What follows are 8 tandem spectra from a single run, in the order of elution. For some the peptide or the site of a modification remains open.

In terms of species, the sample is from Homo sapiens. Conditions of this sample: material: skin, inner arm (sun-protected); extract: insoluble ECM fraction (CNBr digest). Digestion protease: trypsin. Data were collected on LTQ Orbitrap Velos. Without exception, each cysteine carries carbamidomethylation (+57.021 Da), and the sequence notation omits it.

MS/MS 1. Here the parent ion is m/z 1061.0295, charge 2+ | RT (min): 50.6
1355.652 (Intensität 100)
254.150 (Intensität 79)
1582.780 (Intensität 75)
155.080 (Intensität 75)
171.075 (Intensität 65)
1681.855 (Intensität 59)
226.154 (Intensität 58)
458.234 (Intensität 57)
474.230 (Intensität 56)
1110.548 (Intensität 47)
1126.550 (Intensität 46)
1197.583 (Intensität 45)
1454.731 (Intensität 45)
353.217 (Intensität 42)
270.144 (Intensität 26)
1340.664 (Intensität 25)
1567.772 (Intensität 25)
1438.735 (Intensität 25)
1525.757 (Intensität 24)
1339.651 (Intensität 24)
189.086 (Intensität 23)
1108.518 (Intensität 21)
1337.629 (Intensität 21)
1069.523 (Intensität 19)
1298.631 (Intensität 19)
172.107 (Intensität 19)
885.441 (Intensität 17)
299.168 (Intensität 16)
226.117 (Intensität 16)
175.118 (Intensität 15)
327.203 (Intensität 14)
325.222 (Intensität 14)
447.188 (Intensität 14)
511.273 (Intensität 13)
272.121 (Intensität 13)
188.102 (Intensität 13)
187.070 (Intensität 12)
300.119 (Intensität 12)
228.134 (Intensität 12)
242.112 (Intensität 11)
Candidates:
  GEPGVVGAVGTAGPSGPSGLP(ox)GER (favoured, 70%)
Assigned peaks:
1355.652 (Intensität 100) = y15
254.150 (Intensität 79) = int(PGV)
1582.780 (Intensität 75) = y18
155.080 (Intensität 75) = int(PG)
171.075 (Intensität 65) = int(P(ox)G)
1681.855 (Intensität 59) = y19
226.154 (Intensität 58) = ?
458.234 (Intensität 57) = ?
474.230 (Intensität 56) = y4
1110.548 (Intensität 47) = ?
1126.550 (Intensität 46) = y12
1197.583 (Intensität 45) = y13
1454.731 (Intensität 45) = y16
353.217 (Intensität 42) = int(PGVV)
270.144 (Intensität 26) = ?
1340.664 (Intensität 25) = ?
1567.772 (Intensität 25) = ?
1438.735 (Intensität 25) = ?
1525.757 (Intensität 24) = y17
1339.651 (Intensität 24) = ?
189.086 (Intensität 23) = ?
1108.518 (Intensität 21) = ?
1337.629 (Intensität 21) = ?
1069.523 (Intensität 19) = y11
1298.631 (Intensität 19) = y14
172.107 (Intensität 19) = ?
885.441 (Intensität 17) = y9
299.168 (Intensität 16) = ?
226.117 (Intensität 16) = int(AGP)
175.118 (Intensität 15) = y1
327.203 (Intensität 14) = int(VVGA)
325.222 (Intensität 14) = ?
447.188 (Intensität 14) = ?
511.273 (Intensität 13) = ?
272.121 (Intensität 13) = ?
188.102 (Intensität 13) = ?
187.070 (Intensität 12) = b2
300.119 (Intensität 12) = int(P(ox)GE)
228.134 (Intensität 12) = int(VGA)
242.112 (Intensität 11) = int(GPS)

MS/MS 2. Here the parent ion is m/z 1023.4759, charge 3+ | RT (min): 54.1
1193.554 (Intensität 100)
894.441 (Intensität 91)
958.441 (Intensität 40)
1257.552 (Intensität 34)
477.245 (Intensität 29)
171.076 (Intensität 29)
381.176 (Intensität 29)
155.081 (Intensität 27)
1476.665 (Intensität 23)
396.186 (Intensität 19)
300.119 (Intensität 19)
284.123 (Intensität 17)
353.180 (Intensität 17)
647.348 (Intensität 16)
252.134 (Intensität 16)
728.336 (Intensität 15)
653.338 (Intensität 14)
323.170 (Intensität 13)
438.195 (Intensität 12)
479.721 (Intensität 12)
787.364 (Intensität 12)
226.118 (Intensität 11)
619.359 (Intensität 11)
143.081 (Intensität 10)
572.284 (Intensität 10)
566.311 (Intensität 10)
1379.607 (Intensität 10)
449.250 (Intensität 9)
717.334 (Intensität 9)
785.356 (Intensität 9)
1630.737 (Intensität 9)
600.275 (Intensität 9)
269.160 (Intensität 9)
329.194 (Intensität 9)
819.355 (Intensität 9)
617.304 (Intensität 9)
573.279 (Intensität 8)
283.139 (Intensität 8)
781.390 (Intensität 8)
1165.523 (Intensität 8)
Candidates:
  GLPGPPGAP(ox)GPQGFQGPPGEP(ox)GEP(ox)GASGPM(ox)GPR (outside chance, 20%)
  GLPGPPGAP(ox)GPQGFQGPPGEP(ox)GEP(ox)GASGP(ox)MGPR (outside chance, 10%)
The peaks do not settle the modification site.
Assigned peaks for the leading candidate:
1193.554 (Intensität 100) = y13-CH4SO
894.441 (Intensität 91) = y10-CH4SO
958.441 (Intensität 40) = y10
1257.552 (Intensität 34) = y13
477.245 (Intensität 29) = ?
171.076 (Intensität 29) = ?
381.176 (Intensität 29) = ?
155.081 (Intensität 27) = ?
1476.665 (Intensität 23) = y16-CH4SO
396.186 (Intensität 19) = ?
300.119 (Intensität 19) = ?
284.123 (Intensität 17) = ?
353.180 (Intensität 17) = ?
647.348 (Intensität 16) = b8
252.134 (Intensität 16) = ?
728.336 (Intensität 15) = ?
653.338 (Intensität 14) = y7-CH4SO
323.170 (Intensität 13) = ?
438.195 (Intensität 12) = ?
479.721 (Intensität 12) = y10²⁺
787.364 (Intensität 12) = y17-CH4SO²⁺
226.118 (Intensität 11) = ?
619.359 (Intensität 11) = a8
143.081 (Intensität 10) = ?
572.284 (Intensität 10) = ?
566.311 (Intensität 10) = ?
1379.607 (Intensität 10) = y15-CH4SO
449.250 (Intensität 9) = ?
717.334 (Intensität 9) = y7
785.356 (Intensität 9) = ?
1630.737 (Intensität 9) = y18-CH4SO
600.275 (Intensität 9) = ?
269.160 (Intensität 9) = ?
329.194 (Intensität 9) = y3
819.355 (Intensität 9) = y17²⁺
617.304 (Intensität 9) = ?
573.279 (Intensität 8) = y5
283.139 (Intensität 8) = ?
781.390 (Intensität 8) = y9-CH4SO
1165.523 (Intensität 8) = ?

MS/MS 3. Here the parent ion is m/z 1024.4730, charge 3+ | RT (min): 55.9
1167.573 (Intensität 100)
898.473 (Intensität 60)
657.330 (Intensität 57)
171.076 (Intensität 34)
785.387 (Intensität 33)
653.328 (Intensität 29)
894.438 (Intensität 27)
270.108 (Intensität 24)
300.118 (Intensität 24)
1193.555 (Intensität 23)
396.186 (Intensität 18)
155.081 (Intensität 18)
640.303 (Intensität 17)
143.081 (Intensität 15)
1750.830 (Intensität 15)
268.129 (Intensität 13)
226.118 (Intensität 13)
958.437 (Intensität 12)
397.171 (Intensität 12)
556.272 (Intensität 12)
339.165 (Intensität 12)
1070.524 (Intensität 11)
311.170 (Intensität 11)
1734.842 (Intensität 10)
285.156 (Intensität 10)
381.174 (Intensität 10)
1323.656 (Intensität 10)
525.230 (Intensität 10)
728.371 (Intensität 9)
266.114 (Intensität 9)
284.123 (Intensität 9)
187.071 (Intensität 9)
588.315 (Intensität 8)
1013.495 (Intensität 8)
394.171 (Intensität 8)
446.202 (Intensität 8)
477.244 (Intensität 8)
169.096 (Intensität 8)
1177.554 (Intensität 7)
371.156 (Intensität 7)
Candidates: unassigned

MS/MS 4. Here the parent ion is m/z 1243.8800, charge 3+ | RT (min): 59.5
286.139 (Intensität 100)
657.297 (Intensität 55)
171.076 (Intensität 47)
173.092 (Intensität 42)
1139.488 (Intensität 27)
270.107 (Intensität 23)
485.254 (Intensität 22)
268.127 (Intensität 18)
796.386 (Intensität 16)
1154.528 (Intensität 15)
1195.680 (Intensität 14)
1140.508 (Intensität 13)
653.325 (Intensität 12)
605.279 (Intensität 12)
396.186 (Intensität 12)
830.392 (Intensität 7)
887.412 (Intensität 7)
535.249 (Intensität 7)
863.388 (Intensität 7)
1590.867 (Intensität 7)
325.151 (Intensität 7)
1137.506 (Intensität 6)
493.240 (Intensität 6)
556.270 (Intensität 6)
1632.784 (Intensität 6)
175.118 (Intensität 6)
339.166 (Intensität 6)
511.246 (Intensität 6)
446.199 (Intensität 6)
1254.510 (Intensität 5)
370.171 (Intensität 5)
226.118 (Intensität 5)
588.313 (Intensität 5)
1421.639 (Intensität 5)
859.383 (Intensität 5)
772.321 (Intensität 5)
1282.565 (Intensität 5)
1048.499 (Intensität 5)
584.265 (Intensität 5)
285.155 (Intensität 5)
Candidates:
  GPQGHQGPAGP(ox)PGP(ox)PGPP(ox)GPP(ox)GVSGGGYDFGYDGDFYR (outside chance, 10%)
  GPQGHQGPAGPP(ox)GP(ox)PGP(ox)P(ox)GPPGVSGGGYDFGYDGDFYR (outside chance, 10%)
  GPQGHQGPAGP(ox)PGPP(ox)GP(ox)P(ox)GPPGVSGGGYDFGYDGDFYR (outside chance, 10%)
The peaks do not settle the modification site.
Assigned peaks for the leading candidate:
286.139 (Intensität 100) = ?
657.297 (Intensität 55) = y5
171.076 (Intensität 47) = ?
173.092 (Intensität 42) = ?
1139.488 (Intensität 27) = y9
270.107 (Intensität 23) = ?
485.254 (Intensität 22) = y3
268.127 (Intensität 18) = int(GP(ox)P)
796.386 (Intensität 16) = ?
1154.528 (Intensität 15) = b13
1195.680 (Intensität 14) = ?
1140.508 (Intensität 13) = ?
653.325 (Intensität 12) = ?
605.279 (Intensität 12) = b6
396.186 (Intensität 12) = ?
830.392 (Intensität 7) = b9
887.412 (Intensität 7) = b10
535.249 (Intensität 7) = int(P(ox)PGP(ox)PG)
863.388 (Intensität 7) = ?
1590.867 (Intensität 7) = ?
325.151 (Intensität 7) = int(GP(ox)PG)
1137.506 (Intensität 6) = b13-NH3
493.240 (Intensität 6) = int(PAGP(ox)PG)
556.270 (Intensität 6) = ?
1632.784 (Intensität 6) = ?
175.118 (Intensität 6) = y1
339.166 (Intensität 6) = int(PAGP(ox))
511.246 (Intensität 6) = ?
446.199 (Intensität 6) = ?
1254.510 (Intensität 5) = y10
370.171 (Intensität 5) = ?
226.118 (Intensität 5) = int(GPA)
588.313 (Intensität 5) = ?
1421.639 (Intensität 5) = b16
859.383 (Intensität 5) = ?
772.321 (Intensität 5) = y6
1282.565 (Intensität 5) = ?
1048.499 (Intensität 5) = ?
584.265 (Intensität 5) = ?
285.155 (Intensität 5) = ?

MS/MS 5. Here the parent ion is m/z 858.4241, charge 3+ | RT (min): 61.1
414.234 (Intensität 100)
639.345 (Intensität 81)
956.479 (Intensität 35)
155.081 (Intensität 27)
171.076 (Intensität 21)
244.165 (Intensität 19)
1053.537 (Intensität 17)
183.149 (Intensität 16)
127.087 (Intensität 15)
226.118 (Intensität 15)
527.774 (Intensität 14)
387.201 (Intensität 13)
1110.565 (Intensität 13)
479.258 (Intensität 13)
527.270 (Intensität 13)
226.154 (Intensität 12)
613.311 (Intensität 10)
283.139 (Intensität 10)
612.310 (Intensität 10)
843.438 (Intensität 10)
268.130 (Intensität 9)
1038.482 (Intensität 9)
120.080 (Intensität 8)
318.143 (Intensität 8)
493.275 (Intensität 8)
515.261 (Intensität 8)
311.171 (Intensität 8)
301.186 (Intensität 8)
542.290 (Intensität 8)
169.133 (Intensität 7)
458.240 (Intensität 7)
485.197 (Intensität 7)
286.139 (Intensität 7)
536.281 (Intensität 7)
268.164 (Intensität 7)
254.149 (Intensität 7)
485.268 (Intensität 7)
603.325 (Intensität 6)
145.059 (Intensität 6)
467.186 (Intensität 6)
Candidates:
  GSDGSVGPVGPAGPIGSAGPP(ox)GFPGAP(ox)GPK (uncertain, 40%)
Assigned peaks:
414.234 (Intensität 100) = y4
639.345 (Intensität 81) = y7
956.479 (Intensität 35) = y10
155.081 (Intensität 27) = int(GP)
171.076 (Intensität 21) = int(P(ox)G)
244.165 (Intensität 19) = y2
1053.537 (Intensität 17) = y11
183.149 (Intensität 16) = ?
127.087 (Intensität 15) = int(GP-CO)
226.118 (Intensität 15) = int(GPA)
527.774 (Intensität 14) = y11²⁺+i
387.201 (Intensität 13) = ?
1110.565 (Intensität 13) = y12
479.258 (Intensität 13) = int(PVGPAG)
527.270 (Intensität 13) = y11²⁺
226.154 (Intensität 12) = y2-H2O
613.311 (Intensität 10) = ?
283.139 (Intensität 10) = int(GPAG)
612.310 (Intensität 10) = ?
843.438 (Intensität 10) = y9
268.130 (Intensität 9) = int(GPP(ox))
1038.482 (Intensität 9) = b13
120.080 (Intensität 8) = immonium F
318.143 (Intensität 8) = int(P(ox)GF)
493.275 (Intensität 8) = int(PAGPIG)
515.261 (Intensität 8) = ?
311.171 (Intensität 8) = int(GPVG)
301.186 (Intensität 8) = y3
542.290 (Intensität 8) = y6
169.133 (Intensität 7) = ?
458.240 (Intensität 7) = ?
485.197 (Intensität 7) = b6-H2O
286.139 (Intensität 7) = ?
536.281 (Intensität 7) = ?
268.164 (Intensität 7) = int(GPI)
254.149 (Intensität 7) = int(VGP)
485.268 (Intensität 7) = y5
603.325 (Intensität 6) = ?
145.059 (Intensität 6) = b2
467.186 (Intensität 6) = ?

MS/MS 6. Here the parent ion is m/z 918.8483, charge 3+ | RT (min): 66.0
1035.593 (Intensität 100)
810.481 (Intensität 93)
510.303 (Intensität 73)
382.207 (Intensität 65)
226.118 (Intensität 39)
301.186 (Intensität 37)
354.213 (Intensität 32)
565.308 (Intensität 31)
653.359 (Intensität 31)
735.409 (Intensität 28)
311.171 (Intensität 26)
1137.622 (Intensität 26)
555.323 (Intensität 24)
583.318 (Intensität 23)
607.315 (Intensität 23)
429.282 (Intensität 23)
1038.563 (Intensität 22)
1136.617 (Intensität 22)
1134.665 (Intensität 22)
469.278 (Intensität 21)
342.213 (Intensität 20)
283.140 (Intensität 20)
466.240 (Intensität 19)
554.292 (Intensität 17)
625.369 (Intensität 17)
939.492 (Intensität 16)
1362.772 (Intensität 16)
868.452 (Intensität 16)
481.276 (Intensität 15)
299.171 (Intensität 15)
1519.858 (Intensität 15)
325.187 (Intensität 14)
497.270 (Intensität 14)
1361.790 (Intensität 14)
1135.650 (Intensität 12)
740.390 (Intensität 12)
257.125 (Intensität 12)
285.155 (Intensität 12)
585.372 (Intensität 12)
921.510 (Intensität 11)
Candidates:
  AGAGLGGVP(ox)GVGGLGVSAGAVVPQPGAGVKPGK (outside chance, 35%)
Assigned peaks:
1035.593 (Intensität 100) = y11
810.481 (Intensität 93) = y9
510.303 (Intensität 73) = int(PGAGVK)
382.207 (Intensität 65) = int(PGAGV)
226.118 (Intensität 39) = int(PQ)
301.186 (Intensität 37) = y3
354.213 (Intensität 32) = ?
565.308 (Intensität 31) = b8-H2O
653.359 (Intensität 31) = ?
735.409 (Intensität 28) = ?
311.171 (Intensität 26) = ?
1137.622 (Intensität 26) = ?
555.323 (Intensität 24) = a8
583.318 (Intensität 23) = b8
607.315 (Intensität 23) = ?
429.282 (Intensität 23) = y4
1038.563 (Intensität 22) = ?
1136.617 (Intensität 22) = ?
1134.665 (Intensität 22) = y12
469.278 (Intensität 21) = ?
342.213 (Intensität 20) = ?
283.140 (Intensität 20) = int(QPG)
466.240 (Intensität 19) = b7-H2O
554.292 (Intensität 17) = ?
625.369 (Intensität 17) = ?
939.492 (Intensität 16) = ?
1362.772 (Intensität 16) = ?
868.452 (Intensität 16) = ?
481.276 (Intensität 15) = ?
299.171 (Intensität 15) = int(GAGL)
1519.858 (Intensität 15) = y17
325.187 (Intensität 14) = int(VPQ)
497.270 (Intensität 14) = int(P(ox)GVGGL)
1361.790 (Intensität 14) = y15
1135.650 (Intensität 12) = ?
740.390 (Intensität 12) = ?
257.125 (Intensität 12) = b4
285.155 (Intensität 12) = int(GLGG)
585.372 (Intensität 12) = y6
921.510 (Intensität 11) = y10-NH3

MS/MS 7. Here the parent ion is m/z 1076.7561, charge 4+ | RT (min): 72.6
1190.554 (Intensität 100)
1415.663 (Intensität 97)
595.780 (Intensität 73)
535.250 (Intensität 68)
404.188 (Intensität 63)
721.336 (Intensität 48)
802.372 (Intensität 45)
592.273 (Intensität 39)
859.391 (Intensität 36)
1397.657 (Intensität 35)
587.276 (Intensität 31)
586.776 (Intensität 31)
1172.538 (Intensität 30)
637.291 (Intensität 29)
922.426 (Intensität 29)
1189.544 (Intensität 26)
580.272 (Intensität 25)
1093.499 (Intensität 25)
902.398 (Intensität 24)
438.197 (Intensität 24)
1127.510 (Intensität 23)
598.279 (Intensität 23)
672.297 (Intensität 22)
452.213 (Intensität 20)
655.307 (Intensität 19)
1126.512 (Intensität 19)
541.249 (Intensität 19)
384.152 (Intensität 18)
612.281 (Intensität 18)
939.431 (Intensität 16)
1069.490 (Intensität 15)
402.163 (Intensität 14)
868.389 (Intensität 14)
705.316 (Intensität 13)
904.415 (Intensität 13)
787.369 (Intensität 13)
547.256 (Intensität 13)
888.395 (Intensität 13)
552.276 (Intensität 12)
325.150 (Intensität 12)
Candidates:
  QQTLSMLQDGAAPTP(ox)GEEPPLMQEITAMQDRCLNMQEK at M+1 (outside chance, 20%)
  QQTLSM(ox)LQDGAAPTPGEEPPLMQEITAMQDRCLNMQEK at M+1 (outside chance, 10%)
  QQTLSMLQDGAAPTPGEEPPLMQEITAM(ox)QDRCLNMQEK at M+1 (outside chance, 5%)
The peaks do not settle the modification site.
Assigned peaks for the leading candidate:
1190.554 (Intensität 100) = ?
1415.663 (Intensität 97) = ?
595.780 (Intensität 73) = ?
535.250 (Intensität 68) = y4
404.188 (Intensität 63) = ?
721.336 (Intensität 48) = ?
802.372 (Intensität 45) = ?
592.273 (Intensität 39) = ?
859.391 (Intensität 36) = ?
1397.657 (Intensität 35) = ?
587.276 (Intensität 31) = ?
586.776 (Intensität 31) = ?
1172.538 (Intensität 30) = ?
637.291 (Intensität 29) = ?
922.426 (Intensität 29) = y7
1189.544 (Intensität 26) = ?
580.272 (Intensität 25) = ?
1093.499 (Intensität 25) = ?
902.398 (Intensität 24) = ?
438.197 (Intensität 24) = ?
1127.510 (Intensität 23) = ?
598.279 (Intensität 23) = ?
672.297 (Intensität 22) = b6-NH3
452.213 (Intensität 20) = ?
655.307 (Intensität 19) = ?
1126.512 (Intensität 19) = ?
541.249 (Intensität 19) = ?
384.152 (Intensität 18) = ?
612.281 (Intensität 18) = ?
939.431 (Intensität 16) = ?
1069.490 (Intensität 15) = ?
402.163 (Intensität 14) = ?
868.389 (Intensität 14) = ?
705.316 (Intensität 13) = ?
904.415 (Intensität 13) = y7-H2O
787.369 (Intensität 13) = ?
547.256 (Intensität 13) = ?
888.395 (Intensität 13) = ?
552.276 (Intensität 12) = ?
325.150 (Intensität 12) = y5²⁺

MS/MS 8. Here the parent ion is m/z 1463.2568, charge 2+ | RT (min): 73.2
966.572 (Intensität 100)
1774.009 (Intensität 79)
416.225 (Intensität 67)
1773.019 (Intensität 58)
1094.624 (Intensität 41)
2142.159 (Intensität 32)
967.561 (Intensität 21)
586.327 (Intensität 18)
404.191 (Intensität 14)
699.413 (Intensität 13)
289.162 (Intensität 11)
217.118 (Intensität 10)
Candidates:
  GPSGEAGTAGPP(ox)GTP(ox)GPQGLLGAPGILGLPGSR (outside chance, 30%)
Assigned peaks:
966.572 (Intensität 100) = y10
1774.009 (Intensität 79) = y19+i
416.225 (Intensität 67) = y4
1773.019 (Intensität 58) = y19
1094.624 (Intensität 41) = y12
2142.159 (Intensität 32) = ?
967.561 (Intensität 21) = ?
586.327 (Intensität 18) = y6
404.191 (Intensität 14) = ?
699.413 (Intensität 13) = y7
289.162 (Intensität 11) = ?
217.118 (Intensität 10) = ?